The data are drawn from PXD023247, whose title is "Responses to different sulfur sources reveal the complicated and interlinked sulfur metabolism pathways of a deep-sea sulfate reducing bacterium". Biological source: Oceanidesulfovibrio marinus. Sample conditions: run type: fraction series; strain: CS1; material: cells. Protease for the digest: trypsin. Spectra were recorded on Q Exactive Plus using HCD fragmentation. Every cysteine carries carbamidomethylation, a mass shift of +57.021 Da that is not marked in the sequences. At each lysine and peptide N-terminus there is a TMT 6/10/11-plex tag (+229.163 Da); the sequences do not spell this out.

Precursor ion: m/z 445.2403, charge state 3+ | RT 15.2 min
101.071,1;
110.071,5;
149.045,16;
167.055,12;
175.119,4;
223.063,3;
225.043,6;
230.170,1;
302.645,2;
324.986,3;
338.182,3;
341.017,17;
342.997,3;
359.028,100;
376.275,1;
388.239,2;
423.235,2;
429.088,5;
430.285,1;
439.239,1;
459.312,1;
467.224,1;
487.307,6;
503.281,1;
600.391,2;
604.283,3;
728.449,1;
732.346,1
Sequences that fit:
1) SLTNEHTFR | 90%
Modified residues: only the fixed ones
Molecular formula: C55[13C]4H93N16[15N]O18
Calculated mass: 1332.6989 Da
Bonds covered: 3 of 8
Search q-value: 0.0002
Order not fixed by the main ion series: S1-L2, T3-H6, T7-F8
Fragment ions:
110.07 → imm. H
175.12 → y1
423.24 → y3
230.17 → tag ion
430.29 → b2
439.24 → precursor-18(3+)